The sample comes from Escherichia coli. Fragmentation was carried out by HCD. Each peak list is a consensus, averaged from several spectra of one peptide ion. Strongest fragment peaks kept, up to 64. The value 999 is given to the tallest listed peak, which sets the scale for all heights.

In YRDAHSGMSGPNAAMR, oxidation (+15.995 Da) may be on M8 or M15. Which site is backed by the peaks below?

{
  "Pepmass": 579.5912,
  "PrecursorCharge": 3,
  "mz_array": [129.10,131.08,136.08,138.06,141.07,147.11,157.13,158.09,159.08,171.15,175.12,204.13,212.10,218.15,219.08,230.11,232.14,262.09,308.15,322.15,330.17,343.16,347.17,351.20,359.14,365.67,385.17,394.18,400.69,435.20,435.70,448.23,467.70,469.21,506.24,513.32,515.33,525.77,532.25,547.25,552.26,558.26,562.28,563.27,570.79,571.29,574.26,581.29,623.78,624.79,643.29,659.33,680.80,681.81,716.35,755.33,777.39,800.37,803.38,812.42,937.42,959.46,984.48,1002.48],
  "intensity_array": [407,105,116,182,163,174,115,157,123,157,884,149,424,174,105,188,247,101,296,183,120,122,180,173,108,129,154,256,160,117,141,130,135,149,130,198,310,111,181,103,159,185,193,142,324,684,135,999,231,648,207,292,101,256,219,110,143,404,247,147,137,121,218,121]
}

Judged by y6 at 659.33, y7 at 716.35 and y8 at 803.38, the fit is to M8 and not to M15. YRDAHSGM(ox)SGPNAAMR, with M8 as the site.

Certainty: confident, 99%
Marked peaks: imm Y (136.08) | y1-NH3 (158.09) | y1 (175.12) | b5²⁺ (322.15) | y6²⁺ (330.17) | b6²⁺ (365.67) | b7-H2O²⁺ (385.17) | b7²⁺ (394.18) | b3 (435.20) | y4 (448.23) | b8²⁺ (467.70) | b4 (506.24) | prec-CH4SO³⁺ (558.26) | y5 (562.28) | b5 (643.29) | y6 (659.33) | b13²⁺ (680.80) | y7 (716.35) | y8 (803.38)